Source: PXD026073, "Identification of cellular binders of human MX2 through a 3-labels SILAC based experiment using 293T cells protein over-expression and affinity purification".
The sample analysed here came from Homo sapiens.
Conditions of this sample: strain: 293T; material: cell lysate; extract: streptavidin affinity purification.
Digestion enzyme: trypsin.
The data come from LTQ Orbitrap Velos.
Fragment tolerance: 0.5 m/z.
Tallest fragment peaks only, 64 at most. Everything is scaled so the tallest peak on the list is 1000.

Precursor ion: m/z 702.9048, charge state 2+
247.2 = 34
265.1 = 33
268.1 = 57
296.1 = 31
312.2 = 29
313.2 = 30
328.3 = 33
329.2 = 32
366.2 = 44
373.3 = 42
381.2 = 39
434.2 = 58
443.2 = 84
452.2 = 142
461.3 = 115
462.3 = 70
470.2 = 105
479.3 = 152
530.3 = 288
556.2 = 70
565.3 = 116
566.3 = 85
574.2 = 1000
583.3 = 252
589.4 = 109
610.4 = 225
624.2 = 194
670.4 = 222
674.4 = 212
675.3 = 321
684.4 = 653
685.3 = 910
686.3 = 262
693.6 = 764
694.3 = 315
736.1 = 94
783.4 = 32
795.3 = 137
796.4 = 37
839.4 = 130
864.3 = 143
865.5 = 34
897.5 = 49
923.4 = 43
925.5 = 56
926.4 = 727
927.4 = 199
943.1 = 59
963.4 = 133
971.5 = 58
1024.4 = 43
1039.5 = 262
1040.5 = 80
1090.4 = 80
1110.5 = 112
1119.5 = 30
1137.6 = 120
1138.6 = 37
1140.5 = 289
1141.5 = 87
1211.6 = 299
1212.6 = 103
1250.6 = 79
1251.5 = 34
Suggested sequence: GK[Label:13C(6)15N(2)]ATISNDGATILK[Label:13C(6)15N(2)], 99%
Formula: C47[13C]12H105N13[15N]4O21 | Calculated monoisotopic mass: 1403.7955 Da | Error: -0.3 ppm | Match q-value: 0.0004 | Source protein: T-complex protein 1 subunit eta (CCT7, Q99832) | Species: Homo sapiens | Measured neutral mass: 1403.795 Da
Marked peaks: 693.6 -> precursor-H2O++ | 926.4 -> y9+ | 1211.6 -> y12+ | 1140.5 -> y11+ | 1039.5 -> y10+ | 610.4 -> y6+ | 674.4 -> y13++ | 927.4 -> y9+ 13C | 479.3 -> b5+ | 795.3 -> b8+ | 839.4 -> y8+ | 1137.6 -> b12+ | 461.3 -> b5-H2O+ | 1212.6 -> y12+ 13C | 1141.5 -> y11+ 13C | 1040.5 -> y10+ 13C | 1250.6 -> b13+ | 268.1 -> y2+ | 366.2 -> b4+ | 1024.4 -> b11+ | 923.4 -> b10+ | 381.2 -> y3+ | 1138.6 -> b12+ 13C | 796.4 -> b8+ 13C | 1251.5 -> b13+ 13C | 247.2 -> b3-H2O+ | 265.1 -> b3+ | 1119.5 -> b12-H2O+